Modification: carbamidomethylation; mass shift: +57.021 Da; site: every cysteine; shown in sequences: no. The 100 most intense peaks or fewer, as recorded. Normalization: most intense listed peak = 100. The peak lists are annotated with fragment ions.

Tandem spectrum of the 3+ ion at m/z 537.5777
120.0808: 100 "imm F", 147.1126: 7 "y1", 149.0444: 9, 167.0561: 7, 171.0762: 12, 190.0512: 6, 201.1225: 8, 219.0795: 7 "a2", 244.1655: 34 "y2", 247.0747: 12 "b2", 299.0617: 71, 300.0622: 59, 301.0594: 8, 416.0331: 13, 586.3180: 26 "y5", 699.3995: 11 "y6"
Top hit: DMTCQEFIDLNPK (high, 90%)
Calculated mass: 1609.7116 Da
Precursor mass error: -0.2 ppm
Explained intensity: 50%
Bond coverage: 5 of 12
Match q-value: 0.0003
Order not fixed by the main ion series: D1-M2, T3-F7, D9-N11

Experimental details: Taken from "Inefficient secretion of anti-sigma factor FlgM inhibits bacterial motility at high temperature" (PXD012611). The sample material stems from Escherichia coli. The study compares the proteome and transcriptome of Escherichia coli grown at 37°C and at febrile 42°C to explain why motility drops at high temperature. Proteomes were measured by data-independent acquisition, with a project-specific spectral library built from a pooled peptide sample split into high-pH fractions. Sample details: run type: fraction series; material: cells; pool: peptides of all growth temperatures (37°C and 42°C); extract: high pH reversed-phase peptide fraction. The digest was prepared with trypsin. Mass spectrometer: Q Exactive.